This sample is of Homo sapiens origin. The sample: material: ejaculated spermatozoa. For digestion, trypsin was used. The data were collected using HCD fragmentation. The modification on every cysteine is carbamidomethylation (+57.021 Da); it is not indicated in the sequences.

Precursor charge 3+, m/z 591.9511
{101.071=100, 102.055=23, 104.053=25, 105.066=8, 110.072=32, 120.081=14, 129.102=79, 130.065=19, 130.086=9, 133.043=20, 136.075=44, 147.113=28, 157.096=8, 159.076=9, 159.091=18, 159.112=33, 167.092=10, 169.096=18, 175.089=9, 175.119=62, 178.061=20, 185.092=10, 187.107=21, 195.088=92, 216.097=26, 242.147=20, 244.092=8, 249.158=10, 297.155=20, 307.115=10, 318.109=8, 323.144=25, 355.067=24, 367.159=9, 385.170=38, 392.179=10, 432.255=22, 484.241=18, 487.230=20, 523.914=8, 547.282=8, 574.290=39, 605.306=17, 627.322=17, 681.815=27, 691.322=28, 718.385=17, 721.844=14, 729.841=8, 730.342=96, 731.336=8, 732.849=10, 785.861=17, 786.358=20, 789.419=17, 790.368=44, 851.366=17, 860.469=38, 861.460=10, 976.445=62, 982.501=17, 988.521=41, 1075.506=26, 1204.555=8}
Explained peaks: [(175.119, "y1"), (432.255, "y3"), (547.282, "y4"), (790.368, "y6"), (976.445, "y7"), (1075.506, "y8"), (1204.555, "y9"), (681.815, "y11 2+"), (730.342, "y12 2+"), (487.230, "y12 3+"), (187.107, "b2"), (785.861, "y13-NH3 2+"), (169.096, "b2-H2O"), (297.155, "b3-H2O"), (159.112, "a2"), (385.170, "int. PSAE"), (484.241, "int. PSAEV"), (101.071, "Imm-Q"), (102.055, "Imm-E"), (159.091, "Imm-W"), (786.358, "y13-NH3 2+ iso1")]
Peptide matches:
1. VSQPSAEVWNEN[Deamidated]KER - 95%
Mods: deamidation on N12 | Molecular formula: C75H116N22O28 | Explained intensity: 44% | Source protein: Golgi-associated RAB2 interactor protein 3 (GARIN3, Q8TC56) | Position in protein: 417-431 | Taxon: Homo sapiens | Precursor neutral mass: 1772.831 Da